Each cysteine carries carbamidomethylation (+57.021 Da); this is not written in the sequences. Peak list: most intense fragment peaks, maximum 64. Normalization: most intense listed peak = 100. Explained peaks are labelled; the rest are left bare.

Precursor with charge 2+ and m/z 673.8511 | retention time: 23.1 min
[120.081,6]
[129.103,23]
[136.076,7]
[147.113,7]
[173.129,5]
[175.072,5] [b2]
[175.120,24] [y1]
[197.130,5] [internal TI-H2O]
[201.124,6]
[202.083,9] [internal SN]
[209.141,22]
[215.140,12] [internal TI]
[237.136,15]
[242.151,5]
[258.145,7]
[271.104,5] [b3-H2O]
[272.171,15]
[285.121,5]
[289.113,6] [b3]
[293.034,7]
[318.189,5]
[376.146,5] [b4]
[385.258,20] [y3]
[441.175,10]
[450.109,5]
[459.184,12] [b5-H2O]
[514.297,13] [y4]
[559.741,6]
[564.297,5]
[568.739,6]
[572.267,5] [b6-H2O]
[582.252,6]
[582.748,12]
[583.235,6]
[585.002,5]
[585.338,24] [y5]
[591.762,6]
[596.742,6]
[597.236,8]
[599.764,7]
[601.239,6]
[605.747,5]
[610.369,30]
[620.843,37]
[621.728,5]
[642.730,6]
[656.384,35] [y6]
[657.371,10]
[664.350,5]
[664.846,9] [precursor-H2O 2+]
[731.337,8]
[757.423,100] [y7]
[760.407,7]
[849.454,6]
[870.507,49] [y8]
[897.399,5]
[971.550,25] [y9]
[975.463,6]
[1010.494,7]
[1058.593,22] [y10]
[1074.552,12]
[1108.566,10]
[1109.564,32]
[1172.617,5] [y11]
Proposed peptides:
#1 SSNSTITAAEPLR (near certain)
Elemental formula: C55H95N17O22
Precursor error: +2.9 ppm

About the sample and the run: The proteins had been digested by trypsin. The instrument was LTQ Orbitrap Elite, and the fragmentation method was HCD.